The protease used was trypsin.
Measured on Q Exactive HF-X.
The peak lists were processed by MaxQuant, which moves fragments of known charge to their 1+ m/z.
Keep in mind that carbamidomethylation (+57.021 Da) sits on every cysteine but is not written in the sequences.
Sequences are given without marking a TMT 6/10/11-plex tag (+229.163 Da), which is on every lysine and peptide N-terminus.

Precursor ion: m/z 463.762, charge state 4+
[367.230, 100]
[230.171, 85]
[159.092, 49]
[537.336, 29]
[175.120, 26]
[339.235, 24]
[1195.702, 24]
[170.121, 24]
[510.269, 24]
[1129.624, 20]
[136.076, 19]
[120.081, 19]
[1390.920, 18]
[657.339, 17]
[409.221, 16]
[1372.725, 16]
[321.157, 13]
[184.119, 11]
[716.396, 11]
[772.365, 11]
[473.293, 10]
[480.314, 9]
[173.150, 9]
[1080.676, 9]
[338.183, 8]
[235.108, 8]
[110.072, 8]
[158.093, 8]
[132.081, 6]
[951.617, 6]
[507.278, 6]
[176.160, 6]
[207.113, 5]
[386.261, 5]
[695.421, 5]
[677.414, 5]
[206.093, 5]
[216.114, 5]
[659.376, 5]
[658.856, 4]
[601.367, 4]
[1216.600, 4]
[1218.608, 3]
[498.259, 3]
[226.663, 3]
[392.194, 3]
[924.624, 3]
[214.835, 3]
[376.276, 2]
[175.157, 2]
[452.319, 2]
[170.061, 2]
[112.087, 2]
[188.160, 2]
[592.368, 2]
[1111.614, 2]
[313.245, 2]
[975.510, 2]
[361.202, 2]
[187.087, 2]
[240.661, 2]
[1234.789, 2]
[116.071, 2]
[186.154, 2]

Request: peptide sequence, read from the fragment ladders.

Precursor record: m/z 463.762 | charge 4+ | neutral mass 1851.019 Da.

Stepping through the y ions from the C-terminus, beginning from water plus a proton (19.018):
y1 175.120: +156.102 = R
y2 338.183: +163.063 = Y
y3 409.221: +71.038 = A
y4 510.269: +101.048 = T
y5 657.339: +147.070 = F
y6 772.365: +115.026 = D
y7 1129.624: +357.259 = K(+229.16)
y9 1372.725: +243.101 = a gap that could be D + Q, or E + N, or G + W
Gap between the last y ion and the whole peptide (MH+): 479.30 = a gap that could be H + L/I, after taking off the terminal +229.16

The b ions, taken from the N-terminus, build up from a proton (1.007):
b1 367.230: +366.223 = H with the terminal +229.16
b2 480.314: +113.084 = L/I
b3 537.336: +57.022 = G
b5 1080.676: +543.340 = a gap that could be K(+229.16) + W
b6 1195.702: +115.026 = D

From b 537.336, y 1129.624 and the neutral mass: 186.07 = W

The peptide in the match is HIGWKDFTAYR, at 1851.020 Da by calculation. Caveat: nothing in these steps tells L from I.

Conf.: 0.99
Fragment annotation: 110.072 is Imm-H | 112.087 is Imm-R-NH3 | 120.081 is Imm-F | 136.076 is Imm-Y | 158.093 is y1-NH3 | 159.092 is Imm-W | 175.120 is y1 | 184.119 is b1²⁺ | 207.113 is int(AY-CO) | 230.171 is intact tag | 235.108 is int(AY) | 240.661 is b2²⁺ | 321.157 is y2-NH3 | 338.183 is y2 | 339.235 is a1 | 367.230 is b1 | 392.194 is y3-NH3 | 409.221 is y3 | 452.319 is a2 | 473.293 is int(KD) | 480.314 is b2 | 510.269 is y4 | 537.336 is b3 | 601.367 is int(GWK) | 657.339 is y5 | 659.376 is int(WKD) | 716.396 is int(GWKD) | 772.365 is y6 | 1080.676 is b5 | 1111.614 is y7-H2O | 1129.624 is y7 | 1195.702 is b6 | 1372.725 is y9